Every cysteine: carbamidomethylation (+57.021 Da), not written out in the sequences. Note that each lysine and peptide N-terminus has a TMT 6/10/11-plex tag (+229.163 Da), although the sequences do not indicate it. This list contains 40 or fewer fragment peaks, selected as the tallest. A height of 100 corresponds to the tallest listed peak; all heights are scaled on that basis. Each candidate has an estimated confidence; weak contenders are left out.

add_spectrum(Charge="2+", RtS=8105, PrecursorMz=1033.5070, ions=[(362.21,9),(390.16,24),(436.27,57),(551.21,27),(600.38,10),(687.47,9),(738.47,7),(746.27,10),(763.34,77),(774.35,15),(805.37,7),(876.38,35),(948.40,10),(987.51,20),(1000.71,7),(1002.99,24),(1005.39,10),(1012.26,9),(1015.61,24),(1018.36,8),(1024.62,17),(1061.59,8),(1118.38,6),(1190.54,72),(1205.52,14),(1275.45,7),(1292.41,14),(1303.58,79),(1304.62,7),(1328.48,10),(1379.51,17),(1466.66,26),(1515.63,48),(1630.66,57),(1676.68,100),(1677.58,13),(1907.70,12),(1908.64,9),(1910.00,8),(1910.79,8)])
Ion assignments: [(436.27, "y4"), (551.21, "y5 +D"), (763.34, "y7 +PD"), (876.38, "y8 +I"), (1005.39, "y9 +E"), (1118.38, "y10 +L"), (1205.52, "y11 +S"), (1292.41, "y12 +S"), (1379.51, "y13 +S"), (1466.66, "y14 +S"), (1676.68, "y16 +PL"), (390.16, "b1 +C"), (600.38, "b3 +PL"), (687.47, "b4 +S"), (774.35, "b5 +S"), (948.40, "b7 +SS"), (1061.59, "b8 +L"), (1190.54, "b9 +E"), (1303.58, "b10 +I"), (1515.63, "b12 +PD"), (1630.66, "b13 +D"), (1275.45, "y12-NH3"), (362.21, "a1"), (746.27, "y7-NH3 or a5"), (1024.62, "precursor-H2O++"), (1304.62, "b10 isotope"), (1677.58, "y16 isotope")]
Best hit: CPLSSSSLEIPDDFGGR
Match confidence: high, 99%
Mods: only the fixed ones
Chemical formula: C85[13C]4H141N22[15N]O31S
Precursor mass error: +0.3 ppm
Matched intensity: 84%
Bond coverage: 11 of 16
Protein match: Tetratricopeptide repeat protein 14 (TTC14, Q96N46)
Location: 577-593
Measured neutral mass: 2064.999 Da
Residues whose order the peaks leave open: P2-L3, P11-D12, F14-R17

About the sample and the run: The sample was taken from Homo sapiens. Sample details: run type: fraction series; strain: Jurkat; material: cells; health: T-cell acute lymphoblastic leukemia cell line; time: 4 hours; tmt channels: vehicle (DMSO) x3, ALV1 1 µM, ALV2 1 µM; fraction: 2. The proteins underwent trypsin digestion. The spectra come from Orbitrap Fusion Lumos, and fragmentation was by CID. Fragment masses are of low resolution, good to about 0.5 m/z.